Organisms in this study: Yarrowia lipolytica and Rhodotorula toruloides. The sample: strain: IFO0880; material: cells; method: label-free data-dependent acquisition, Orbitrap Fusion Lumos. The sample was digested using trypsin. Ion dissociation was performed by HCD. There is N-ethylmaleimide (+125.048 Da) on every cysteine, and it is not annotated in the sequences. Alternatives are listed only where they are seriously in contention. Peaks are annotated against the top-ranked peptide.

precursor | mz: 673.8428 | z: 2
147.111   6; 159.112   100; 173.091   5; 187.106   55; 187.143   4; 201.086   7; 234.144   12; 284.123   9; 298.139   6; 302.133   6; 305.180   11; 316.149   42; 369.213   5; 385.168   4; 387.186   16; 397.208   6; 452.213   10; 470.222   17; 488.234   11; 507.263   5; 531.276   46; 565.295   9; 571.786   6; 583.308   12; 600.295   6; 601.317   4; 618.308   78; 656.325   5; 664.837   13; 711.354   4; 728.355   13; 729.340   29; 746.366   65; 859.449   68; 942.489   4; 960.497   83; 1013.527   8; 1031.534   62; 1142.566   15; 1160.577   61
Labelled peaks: 147.11 is y1 +K, 234.14 is y2 +S, 305.18 is y3 +A, 531.28 is y5 +PE, 618.31 is y6 +S, 746.37 is y7 +Q, 859.45 is y8 +L, 960.50 is y9 +T, 1031.53 is y10 +A, 1160.58 is y11 +E, 187.11 is b2 +SV, 316.15 is b3 +E, 387.19 is b4 +A, 488.23 is b5 +T, 601.32 is b6 +L, 600.30 is y6-H2O, 728.36 is y7-H2O, 729.34 is y7-NH3, 942.49 is y9-H2O, 1013.53 is y10-H2O, 507.26 is y10-H2O++, 1142.57 is y11-H2O, 571.79 is y11-H2O++, 298.14 is b3-H2O, 470.22 is b5-H2O, 583.31 is b6-H2O, 159.11 is a2, 664.84 is precursor-H2O++, 173.09 is internal AT, 201.09 is internal EA, 284.12 is internal EAT-H2O, 302.13 is internal EAT, 385.17 is internal SPEA
Possible sequences:
1. SVEATLQSPEASK, 0.99
Mods: none
Elemental formula: C56H95N15O23
Backbone bonds with an ion: 10 of 12
Measured neutral mass: 1345.671 Da